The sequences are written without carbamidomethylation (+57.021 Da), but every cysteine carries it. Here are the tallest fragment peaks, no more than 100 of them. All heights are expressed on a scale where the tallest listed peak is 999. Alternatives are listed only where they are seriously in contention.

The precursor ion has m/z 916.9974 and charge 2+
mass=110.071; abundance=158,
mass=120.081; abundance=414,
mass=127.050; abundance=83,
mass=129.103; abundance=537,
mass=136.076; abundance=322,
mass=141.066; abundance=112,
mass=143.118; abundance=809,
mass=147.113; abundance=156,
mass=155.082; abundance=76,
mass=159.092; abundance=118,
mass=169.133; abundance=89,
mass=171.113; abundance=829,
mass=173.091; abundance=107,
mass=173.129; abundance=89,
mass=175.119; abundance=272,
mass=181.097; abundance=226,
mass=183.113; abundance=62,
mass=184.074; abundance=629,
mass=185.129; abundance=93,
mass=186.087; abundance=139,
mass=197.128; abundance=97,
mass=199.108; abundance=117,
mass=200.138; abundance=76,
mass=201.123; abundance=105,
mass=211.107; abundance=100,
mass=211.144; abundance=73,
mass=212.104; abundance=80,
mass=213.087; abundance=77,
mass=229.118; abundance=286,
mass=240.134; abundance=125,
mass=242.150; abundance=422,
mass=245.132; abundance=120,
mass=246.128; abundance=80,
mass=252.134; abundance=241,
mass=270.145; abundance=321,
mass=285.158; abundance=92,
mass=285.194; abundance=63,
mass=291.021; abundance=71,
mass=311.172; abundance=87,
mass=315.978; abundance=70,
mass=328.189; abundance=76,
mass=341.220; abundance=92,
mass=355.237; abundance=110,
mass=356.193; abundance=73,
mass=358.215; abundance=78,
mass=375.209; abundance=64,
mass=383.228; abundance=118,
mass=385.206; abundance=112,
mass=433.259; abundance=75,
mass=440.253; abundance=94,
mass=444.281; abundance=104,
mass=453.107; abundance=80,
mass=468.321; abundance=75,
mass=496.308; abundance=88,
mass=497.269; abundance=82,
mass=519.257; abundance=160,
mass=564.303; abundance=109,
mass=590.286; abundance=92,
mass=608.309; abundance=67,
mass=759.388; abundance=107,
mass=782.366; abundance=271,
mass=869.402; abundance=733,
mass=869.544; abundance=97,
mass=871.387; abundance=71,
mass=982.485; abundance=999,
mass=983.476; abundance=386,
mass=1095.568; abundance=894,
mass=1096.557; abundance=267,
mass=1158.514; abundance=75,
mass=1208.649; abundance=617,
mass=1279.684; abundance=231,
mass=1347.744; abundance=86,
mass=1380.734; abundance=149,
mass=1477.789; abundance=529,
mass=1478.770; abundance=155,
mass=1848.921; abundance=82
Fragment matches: {"433.26": "y3", "564.30": "y4", "782.37": "y6", "869.40": "y7", "982.49": "y8", "1095.57": "y9", "1208.65": "y10", "1279.68": "y11", "1380.73": "y12", "1477.79": "y13", "171.11": "b2", "242.15": "b3", "356.19": "b4", "285.19": "y2-NH3", "608.31": "b7-NH3", "143.12": "a2", "155.08": "TA-H2O internal", "173.09": "TA internal", "173.13": "LS-CO internal", "181.10": "PT-H2O internal", "183.11": "LS-H2O internal", "185.13": "LA internal", "186.09": "AN internal", "199.11": "PT internal", "201.12": "LS internal", "212.10": "NP internal", "245.13": "ML internal", "252.13": "PTA-H2O internal", "270.15": "PTA internal", "383.23": "PTAL internal", "496.31": "PTALL internal"}
Ranking: {"GLANPTALLLSSMMMLR[Methyl]": "30%"}

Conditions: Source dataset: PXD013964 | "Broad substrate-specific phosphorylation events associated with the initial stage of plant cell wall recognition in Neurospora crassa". Derived from Neurospora crassa. Sample conditions: strain: FGSC 2489; genotype: wild type; medium: Vogel's salts, pre-grown on 2% sucrose; treatment: D-galacturonic acid + L-rhamnose; dose: 1 mM each; time: 2 minute. Digested with trypsin. Tandem mass spectra were obtained on Q Exactive.